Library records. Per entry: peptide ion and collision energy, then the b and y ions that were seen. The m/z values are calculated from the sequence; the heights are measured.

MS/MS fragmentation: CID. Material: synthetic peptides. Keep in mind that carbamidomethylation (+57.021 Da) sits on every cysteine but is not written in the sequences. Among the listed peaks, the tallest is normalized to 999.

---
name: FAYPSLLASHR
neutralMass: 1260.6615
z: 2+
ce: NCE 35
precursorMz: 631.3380
mz: [219.113, 292.169, 312.178, 348.711, 382.176, 392.227, 399.210, 440.754, 470.247, 479.229, 522.285, 544.282, 557.804, 566.261, 583.331, 679.345, 696.415, 783.447, 792.429, 863.466, 880.500, 950.498, 1043.563, 1087.557, 1114.600]
I: [53, 3, 38, 7, 78, 22, 92, 601, 153, 10, 677, 10, 71, 12, 162, 45, 61, 97, 43, 35, 999, 7, 63, 21, 3]
ion: ["b2", "y5^2+", "y2", "y6^2+", "b3", "y7^2+", "y3", "y8^2+", "y4", "b4", "y9^2+", "b10^2+", "y10^2+", "b5", "y5", "b6", "y6", "y7", "b7", "b8", "y8", "b9", "y9", "b10", "y10"]

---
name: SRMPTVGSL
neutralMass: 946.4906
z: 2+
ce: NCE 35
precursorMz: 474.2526
mz: [219.134, 244.140, 276.155, 287.144, 336.679, 365.189, 375.181, 375.224, 408.705, 430.737, 472.234, 573.281, 573.324, 672.350, 704.365, 729.371, 816.403, 860.466]
I: [198, 117, 325, 8, 11, 38, 384, 384, 999, 18, 1, 467, 467, 977, 189, 302, 426, 1]
ion: ["y2", "b2", "y3", "b5^2+", "b6^2+", "b7^2+", "b3", "y4", "b8^2+", "y8^2+", "b4", "b5", "y6", "b6", "y7", "b7", "b8", "y8"]

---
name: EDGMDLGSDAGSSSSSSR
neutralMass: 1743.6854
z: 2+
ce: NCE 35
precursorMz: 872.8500
mz: [245.077, 262.151, 302.098, 349.183, 413.188, 433.139, 436.215, 470.702, 514.218, 523.247, 542.729, 548.166, 599.271, 610.279, 656.784, 661.250, 697.311, 718.271, 722.304, 750.815, 754.333, 805.303, 808.329, 825.370, 920.330, 940.397, 991.367, 1027.429, 1048.389, 1084.450, 1135.421, 1197.534, 1222.453, 1309.485, 1312.561, 1396.517, 1443.602, 1483.549, 1500.623, 1570.581]
I: [3, 24, 18, 40, 11, 21, 101, 16, 16, 122, 8, 52, 33, 206, 33, 166, 214, 95, 148, 179, 528, 60, 123, 318, 108, 260, 98, 270, 76, 999, 44, 310, 30, 31, 247, 10, 6, 11, 13, 13]
ion: ["b2", "y2", "b3", "y3", "y9^2+", "b4", "y4", "y10^2+", "y11^2+", "y5", "y12^2+", "b5", "y13^2+", "y6", "y14^2+", "b6", "y7", "b7", "y15^2+", "y16^2+", "y8", "b8", "y17^2+", "y9", "b9", "y10", "b10", "y11", "b11", "y12", "b12", "y13", "b13", "b14", "y14", "b15", "y15", "b16", "y16", "b17"]

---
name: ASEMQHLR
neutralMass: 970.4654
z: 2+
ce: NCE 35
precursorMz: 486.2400
mz: [159.076, 175.119, 277.164, 288.119, 288.203, 342.642, 342.684, 399.184, 407.205, 419.159, 425.262, 450.721, 547.218, 553.320, 684.277, 684.361, 797.361, 813.404, 900.436]
I: [43, 180, 3, 576, 576, 166, 166, 76, 658, 83, 698, 904, 98, 695, 999, 999, 368, 301, 18]
ion: ["b2", "y1", "y4^2+", "b3", "y2", "b6^2+", "y5^2+", "b7^2+", "y6^2+", "b4", "y3", "y7^2+", "b5", "y4", "b6", "y5", "b7", "y6", "y7"]

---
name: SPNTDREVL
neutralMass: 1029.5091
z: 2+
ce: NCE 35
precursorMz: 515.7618
mz: [185.092, 231.170, 299.135, 316.174, 336.159, 360.213, 366.698, 400.680, 423.719, 450.215, 472.246, 631.341, 671.311, 732.389, 800.353, 846.432, 899.422, 943.484]
I: [56, 37, 13, 1, 18, 5, 5, 221, 72, 999, 301, 153, 28, 163, 188, 169, 240, 4]
ion: ["b2", "y2", "b3", "y5^2+", "b6^2+", "y3", "y6^2+", "b7^2+", "y7^2+", "b8^2+", "y8^2+", "y5", "b6", "y6", "b7", "y7", "b8", "y8"]

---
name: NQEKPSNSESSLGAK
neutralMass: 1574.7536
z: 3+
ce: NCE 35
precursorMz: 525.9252
mz: [194.631, 218.150, 238.147, 243.109, 250.627, 275.171, 281.663, 299.153, 342.669, 346.185, 372.151, 388.255, 389.701, 443.207, 446.722, 475.287, 490.238, 500.246, 507.728, 538.765, 551.244, 562.320, 594.760, 597.299, 602.812, 651.302, 667.333, 679.813, 684.331, 691.362, 715.331, 731.363, 778.394, 798.374, 885.406, 892.437, 979.469, 1014.449, 1076.522, 1101.481, 1188.513]
I: [1, 4, 3, 138, 2, 25, 10, 6, 3, 8, 35, 33, 44, 33, 15, 68, 42, 34, 97, 55, 22, 270, 43, 5, 194, 38, 999, 10, 11, 95, 15, 34, 60, 15, 5, 5, 1, 1, 26, 1, 1]
ion: ["y4^2+", "y2", "y5^2+", "b2", "b4^2+", "y3", "y6^2+", "b5^2+", "b6^2+", "y7^2+", "b3", "y4", "y8^2+", "b8^2+", "y9^2+", "y5", "y10^2+", "b4", "b9^2+", "y11^2+", "b10^2+", "y6", "b11^2+", "b5", "y12^2+", "b12^2+", "y13^2+", "b13^2+", "b6", "y7", "b14^2+", "y14^2+", "y8", "b7", "b8", "y9", "y10", "b9", "y11", "b10", "b11"]

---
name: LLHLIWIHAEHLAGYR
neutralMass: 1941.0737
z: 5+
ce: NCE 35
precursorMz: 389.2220
mz: [175.119, 182.621, 198.106, 227.175, 239.163, 239.466, 290.166, 306.159, 338.182, 342.880, 351.846, 358.696, 364.234, 366.559, 389.540, 395.204, 409.573, 423.217, 445.287, 451.567, 455.259, 466.241, 477.318, 489.261, 492.954, 513.816, 516.633, 526.956, 527.265, 549.335, 572.642, 579.325, 583.807, 589.995, 590.402, 610.337, 613.856, 676.847, 682.385, 716.384, 733.389, 774.446, 776.482, 789.931, 845.426, 889.566, 916.464, 1026.625, 1053.522, 1226.704]
I: [66, 9, 7, 58, 18, 18, 126, 23, 41, 159, 105, 41, 143, 60, 3, 335, 12, 33, 21, 619, 999, 323, 47, 247, 84, 38, 18, 555, 555, 87, 59, 33, 47, 31, 31, 3, 63, 127, 218, 7, 9, 5, 25, 2, 8, 4, 5, 1, 1, 1]
ion: ["y1", "b3^2+", "y3^2+", "b2", "b4^2+", "y6^3+", "y5^2+", "y8^3+", "y2", "b8^3+", "y9^3+", "y6^2+", "b3", "b9^3+", "y10^3+", "y3", "b10^3+", "y7^2+", "b7^2+", "y11^3+", "b11^3+", "y4", "b4", "y12^3+", "b12^3+", "b8^2+", "b13^3+", "y13^3+", "y9^2+", "b9^2+", "y14^3+", "y5", "y10^2+", "b15^3+", "b5", "y15^3+", "b10^2+", "y11^2+", "b11^2+", "y6", "y12^2+", "b13^2+", "b6", "y13^2+", "y7", "b7", "y8", "b8", "y9", "b10"]

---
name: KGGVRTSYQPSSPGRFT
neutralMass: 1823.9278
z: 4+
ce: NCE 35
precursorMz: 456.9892
mz: [171.610, 186.124, 200.459, 212.121, 229.470, 240.632, 243.145, 249.661, 267.134, 300.185, 342.214, 343.701, 376.190, 416.883, 423.235, 425.233, 468.241, 480.257, 489.262, 495.248, 498.315, 520.274, 528.271, 537.788, 547.278, 566.285, 569.297, 570.278, 577.309, 581.304, 599.362, 624.820, 664.318, 664.341, 673.347, 686.394, 742.368, 751.373, 848.426, 849.458, 853.442, 977.516, 1139.548]
I: [4, 3, 2, 2, 6, 4, 2, 4, 4, 2, 7, 13, 10, 61, 21, 270, 2, 135, 999, 4, 4, 17, 4, 29, 13, 13, 40, 26, 686, 149, 8, 555, 290, 290, 3, 4, 1, 17, 6, 30, 1, 1, 1]
ion: ["b4^2+", "b2", "b6^3+", "y3^2+", "b7^3+", "y4^2+", "b3", "b5^2+", "y2", "b6^2+", "b4", "b7^2+", "y7^2+", "b12^3+", "y3", "b8^2+", "b14^3+", "y4", "b9^2+", "y13^3+", "b5", "b15^3+", "y14^3+", "b10^2+", "y15^3+", "y16^3+", "b16^3+", "y10^2+", "y5", "b11^2+", "b6", "b12^2+", "y12^2+", "y6", "b13^2+", "b7", "y13^2+", "y7", "y8", "b8", "b16^2+", "b9", "y10"]

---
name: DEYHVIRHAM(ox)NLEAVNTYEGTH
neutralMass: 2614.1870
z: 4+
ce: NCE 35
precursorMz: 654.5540
mz: [222.098, 245.077, 257.124, 273.103, 303.630, 305.156, 314.146, 322.637, 354.153, 374.521, 379.179, 408.140, 411.175, 423.533, 443.188, 457.230, 460.709, 461.547, 496.228, 499.242, 545.199, 560.749, 565.935, 568.255, 606.252, 617.291, 620.288, 634.796, 644.267, 657.983, 674.312, 691.817, 707.299, 736.692, 748.359, 757.352, 768.023, 783.349, 787.031, 812.880, 820.713, 821.342, 848.399, 897.933, 913.453, 920.411, 954.955, 986.471, 991.448, 1005.479, 1050.512, 1104.534, 1120.491, 1121.549, 1151.531, 1233.575, 1250.587, 1268.584, 1624.754]
I: [1, 6, 4, 1, 17, 2, 43, 1, 16, 2, 4, 3, 59, 1, 120, 6, 12, 7, 8, 30, 7, 15, 246, 8, 152, 20, 13, 96, 12, 1, 5, 18, 71, 6, 28, 9, 57, 8, 24, 180, 8, 139, 999, 453, 4, 4, 248, 1, 4, 46, 1, 2, 1, 2, 1, 1, 1, 1, 1]
ion: ["y4^2+", "b2", "y2", "b4^2+", "y5^2+", "b7^3+", "y3", "b5^2+", "y6^2+", "b9^3+", "b6^2+", "b3", "y7^2+", "b10^3+", "y4", "b7^2+", "y8^2+", "b11^3+", "y9^2+", "b12^3+", "b4", "y10^2+", "b14^3+", "y15^3+", "y5", "y11^2+", "y16^3+", "b10^2+", "b5", "y17^3+", "y12^2+", "b11^2+", "y6", "y19^3+", "b12^2+", "b6", "b19^3+", "y14^2+", "b20^3+", "b13^2+", "b21^3+", "y7", "b14^2+", "b15^2+", "b7", "y8", "b16^2+", "y17^2+", "y9", "b17^2+", "b8", "y19^2+", "y10", "b9", "b19^2+", "y11", "y21^2+", "b10", "b13"]

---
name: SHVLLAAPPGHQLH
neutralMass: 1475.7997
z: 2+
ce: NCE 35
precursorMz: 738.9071
mz: [225.098, 269.161, 324.167, 393.206, 395.235, 397.219, 437.251, 464.243, 472.272, 520.785, 534.278, 550.335, 577.327, 591.300, 604.830, 621.372, 626.862, 661.372, 688.353, 692.409, 695.391, 785.405, 789.462, 856.442, 886.515, 927.480, 943.536, 1040.564, 1080.595, 1153.648, 1208.653, 1252.716, 1321.738]
I: [21, 4, 81, 1, 6, 8, 73, 1, 12, 2, 13, 158, 5, 21, 16, 270, 46, 94, 58, 848, 19, 999, 23, 260, 6, 258, 5, 112, 15, 81, 16, 28, 94]
ion: ["b2", "y2", "b3", "y7^2+", "b8^2+", "y3", "b4", "y9^2+", "b10^2+", "y10^2+", "y4", "b5", "y11^2+", "y5", "b12^2+", "b6", "y12^2+", "b13^2+", "y6", "b7", "y13^2+", "y7", "b8", "y8", "b9", "y9", "b10", "y10", "b11", "y11", "b12", "y12", "b13"]